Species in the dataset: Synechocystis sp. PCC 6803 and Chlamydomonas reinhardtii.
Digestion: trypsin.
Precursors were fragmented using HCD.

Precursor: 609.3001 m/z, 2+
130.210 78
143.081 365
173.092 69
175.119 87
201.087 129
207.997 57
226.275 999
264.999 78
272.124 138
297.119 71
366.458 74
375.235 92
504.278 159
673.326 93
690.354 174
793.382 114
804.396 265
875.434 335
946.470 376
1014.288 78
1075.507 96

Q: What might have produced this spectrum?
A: AAEAANWESLR
How sure: high
Other possibilities: none

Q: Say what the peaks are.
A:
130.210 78 ?
143.081 365 b2
173.092 69 int AE-CO
175.119 87 y1
201.087 129 int AE
207.997 57 ?
226.275 999 ?
264.999 78 ?
272.124 138 b3
297.119 71 ?
366.458 74 ?
375.235 92 y3
504.278 159 y4
673.326 93 y5-NH3
690.354 174 y5
793.382 114 ?
804.396 265 y6
875.434 335 y7
946.470 376 y8
1014.288 78 ?
1075.507 96 y9

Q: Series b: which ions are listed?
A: b2 and b3.